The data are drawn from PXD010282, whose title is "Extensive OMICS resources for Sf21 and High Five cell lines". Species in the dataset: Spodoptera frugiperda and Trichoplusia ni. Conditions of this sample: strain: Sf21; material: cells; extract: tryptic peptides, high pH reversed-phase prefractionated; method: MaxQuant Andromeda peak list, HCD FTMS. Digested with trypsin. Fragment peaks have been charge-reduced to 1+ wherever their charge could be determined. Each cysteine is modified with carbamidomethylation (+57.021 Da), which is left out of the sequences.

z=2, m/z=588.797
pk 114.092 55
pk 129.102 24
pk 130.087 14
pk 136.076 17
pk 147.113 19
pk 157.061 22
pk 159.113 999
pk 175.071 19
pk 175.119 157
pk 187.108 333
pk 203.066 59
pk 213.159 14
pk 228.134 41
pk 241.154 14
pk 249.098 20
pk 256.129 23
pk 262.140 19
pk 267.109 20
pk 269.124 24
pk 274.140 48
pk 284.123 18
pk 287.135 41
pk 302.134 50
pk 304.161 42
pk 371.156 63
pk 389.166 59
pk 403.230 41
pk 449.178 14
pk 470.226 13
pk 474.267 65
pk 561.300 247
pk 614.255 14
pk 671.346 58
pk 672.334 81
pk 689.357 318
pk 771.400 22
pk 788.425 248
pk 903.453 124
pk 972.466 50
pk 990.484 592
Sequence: SVSDVQSAVER (prob. 99%)
Mods: none
Molecular formula: C47H81N15O20
Calculated mass: 1175.5782 Da
Bond coverage: 9 of 10
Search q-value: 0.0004
Order not fixed by the main ion series: S1-V2
Annotation: 159.113: a2; 990.484: y9; 187.108: b2; 689.357: y6; 788.425: y7; 561.300: y5; 175.119: y1; 903.453: y8; 672.334: y6-NH3; 474.267: y4; 371.156: b4-H2O; 203.066: internal-SD; 389.166: b4; 671.346: y6-H2O; 972.466: y9-H2O; 302.134: internal-VSD; 274.140: b3; 304.161: y2; 228.134: internal-VQ; 287.135: y2-NH3; 403.230: y3; 256.129: b3-H2O; 771.400: y7-NH3; 175.071: internal-SD-CO; 284.123: internal-VSD-H2O; 470.226: b5-H2O